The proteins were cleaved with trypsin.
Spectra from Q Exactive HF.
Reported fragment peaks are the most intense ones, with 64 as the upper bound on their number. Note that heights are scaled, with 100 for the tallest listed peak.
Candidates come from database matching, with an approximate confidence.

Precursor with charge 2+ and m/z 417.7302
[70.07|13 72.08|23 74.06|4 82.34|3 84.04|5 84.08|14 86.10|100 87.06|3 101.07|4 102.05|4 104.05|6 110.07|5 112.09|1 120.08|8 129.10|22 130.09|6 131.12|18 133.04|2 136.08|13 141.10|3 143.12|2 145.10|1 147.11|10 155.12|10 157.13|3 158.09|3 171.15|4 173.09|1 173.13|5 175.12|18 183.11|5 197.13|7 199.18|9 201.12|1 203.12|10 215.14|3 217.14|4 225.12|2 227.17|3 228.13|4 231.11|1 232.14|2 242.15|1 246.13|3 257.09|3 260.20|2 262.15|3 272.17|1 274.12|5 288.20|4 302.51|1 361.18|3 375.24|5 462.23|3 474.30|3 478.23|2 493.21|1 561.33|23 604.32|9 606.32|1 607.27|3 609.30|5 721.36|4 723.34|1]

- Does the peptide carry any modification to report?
  Yes. What should be reported: carbamidomethylation on C2.

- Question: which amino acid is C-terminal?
  Arginine, R.

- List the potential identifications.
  {"LC(cam)SVLSR": "almost certain"}

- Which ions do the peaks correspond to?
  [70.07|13[?] 72.08|23[imm(V)] 74.06|4[?] 82.34|3[?] 84.04|5[?] 84.08|14[?] 86.10|100[imm(L/I)] 87.06|3[?] 101.07|4[?] 102.05|4[?] 104.05|6[?] 110.07|5[?] 112.09|1[imm(R-NH3)] 120.08|8[?] 129.10|22[?] 130.09|6[?] 131.12|18[?] 133.04|2[imm(C(cam))] 136.08|13[?] 141.10|3[?] 143.12|2[?] 145.10|1[?] 147.11|10[?] 155.12|10[?] 157.13|3[?] 158.09|3[y1-NH3+] 171.15|4[?] 173.09|1[?] 173.13|5[int. LS-CO] 175.12|18[y1+] 183.11|5[int. LS-H2O] 197.13|7[?] 199.18|9[?] 201.12|1[int. LS] 203.12|10[?] 215.14|3[?] 217.14|4[?] 225.12|2[?] 227.17|3[?] 228.13|4[?] 231.11|1[?] 232.14|2[?] 242.15|1[?] 246.13|3[a2+] 257.09|3[?] 260.20|2[?] 262.15|3[y2+] 272.17|1[?] 274.12|5[b2+] 288.20|4[?] 302.51|1[?] 361.18|3[y6++] 375.24|5[y3+] 462.23|3[?] 474.30|3[y4+] 478.23|2[?] 493.21|1[?] 561.33|23[y5+] 604.32|9[?] 606.32|1[?] 607.27|3[?] 609.30|5[?] 721.36|4[y6+] 723.34|1[?]]

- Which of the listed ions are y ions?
  y1, y2, y3, y4, y5 and y6.